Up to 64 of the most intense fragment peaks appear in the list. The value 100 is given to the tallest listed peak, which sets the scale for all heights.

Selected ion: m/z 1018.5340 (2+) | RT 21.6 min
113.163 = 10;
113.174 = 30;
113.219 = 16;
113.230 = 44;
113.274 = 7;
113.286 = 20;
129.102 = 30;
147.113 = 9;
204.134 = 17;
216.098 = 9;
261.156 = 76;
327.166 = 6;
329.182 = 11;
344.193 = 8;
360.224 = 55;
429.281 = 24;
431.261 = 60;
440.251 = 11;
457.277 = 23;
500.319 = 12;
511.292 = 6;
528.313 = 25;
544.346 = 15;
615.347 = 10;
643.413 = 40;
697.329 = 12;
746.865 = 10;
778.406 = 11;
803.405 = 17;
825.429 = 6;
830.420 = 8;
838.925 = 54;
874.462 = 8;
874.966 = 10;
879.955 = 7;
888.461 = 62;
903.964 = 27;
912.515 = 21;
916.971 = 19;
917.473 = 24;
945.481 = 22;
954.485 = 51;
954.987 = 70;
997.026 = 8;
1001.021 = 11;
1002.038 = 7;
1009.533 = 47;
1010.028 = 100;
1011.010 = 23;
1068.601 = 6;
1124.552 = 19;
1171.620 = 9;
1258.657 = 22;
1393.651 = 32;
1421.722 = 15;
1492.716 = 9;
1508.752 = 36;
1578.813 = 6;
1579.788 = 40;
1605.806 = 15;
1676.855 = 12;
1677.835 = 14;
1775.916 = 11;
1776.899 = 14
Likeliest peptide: KTNIASYSCRPGDVIAVGGK
Match confidence: very strong, 99%
Calculated monoisotopic mass: 2035.0521 Da; Precursor error: +0.7 ppm; Measured neutral mass: 2035.053 Da
Assignments: 129.102 (y1-H2O), 147.113 (y1), 204.134 (y2), 216.098 (int. TN), 261.156 (y3), 327.166 (b3-NH3), 329.182 (int. TNI), 344.193 (b3), 360.224 (y4), 429.281 (a4), 431.261 (y5), 440.251 (b4-NH3), 457.277 (b4), 500.319 (a5), 511.292 (b5-NH3), 528.313 (b5), 544.346 (y6), 615.347 (b6), 643.413 (y7), 697.329 (b13²⁺), 746.865 (b14²⁺), 778.406 (b7), 803.405 (b15²⁺), 838.925 (b16²⁺), 888.461 (b17²⁺), 903.964 (y18²⁺), 912.515 (y10), 916.971 (b18²⁺), 917.473 (b18²⁺ M+1), 945.481 (b19²⁺), 954.485 (y19²⁺), 954.987 (y19²⁺ M+1), 1009.533 (parent-H2O²⁺), 1010.028 (parent-NH3²⁺), 1124.552 (b10), 1171.620 (y12), 1258.657 (y13), 1393.651 (b13), 1421.722 (y14), 1492.716 (b14), 1508.752 (y15), 1579.788 (y16), 1605.806 (b15), 1676.855 (b16), 1775.916 (b17)

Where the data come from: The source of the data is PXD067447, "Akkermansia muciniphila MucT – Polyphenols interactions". organism=Akkermansia muciniphila ATCC BAA-835. Conditions of this sample: strain: MucT (ATCC BAA-835); material: cells; medium: basal medium; treatment: vehicle control; time: 21 h. The proteins had been digested by trypsin. The peptide ions were fragmented by HCD; the mass spectrometer was Orbitrap Exploris 480.